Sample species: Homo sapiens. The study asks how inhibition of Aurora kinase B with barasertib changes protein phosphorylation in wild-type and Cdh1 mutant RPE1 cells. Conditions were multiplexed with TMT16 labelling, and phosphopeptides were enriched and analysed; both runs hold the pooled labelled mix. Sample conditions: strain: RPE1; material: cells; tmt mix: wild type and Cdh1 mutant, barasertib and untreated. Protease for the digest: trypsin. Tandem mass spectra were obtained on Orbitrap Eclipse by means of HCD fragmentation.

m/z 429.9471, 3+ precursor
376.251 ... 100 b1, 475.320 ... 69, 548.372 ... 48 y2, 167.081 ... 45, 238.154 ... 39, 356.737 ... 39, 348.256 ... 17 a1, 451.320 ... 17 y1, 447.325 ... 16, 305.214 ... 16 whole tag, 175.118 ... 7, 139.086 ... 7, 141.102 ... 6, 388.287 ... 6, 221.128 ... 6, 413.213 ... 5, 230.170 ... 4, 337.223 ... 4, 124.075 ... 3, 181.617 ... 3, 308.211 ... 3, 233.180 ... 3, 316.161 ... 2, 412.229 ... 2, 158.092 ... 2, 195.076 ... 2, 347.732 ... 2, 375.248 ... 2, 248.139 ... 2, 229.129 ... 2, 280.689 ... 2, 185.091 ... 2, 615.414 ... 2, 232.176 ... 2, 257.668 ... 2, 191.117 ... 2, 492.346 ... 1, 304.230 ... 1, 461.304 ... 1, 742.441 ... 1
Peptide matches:
  [+304.2071]-APVAPPK[+304.2071]	0.80
  [+304.2071]-AVPAPPK[+304.2071]	0.05
  other	0.15
Two adjacent residues could be the other way round.
Measured neutral mass: 1286.819 Da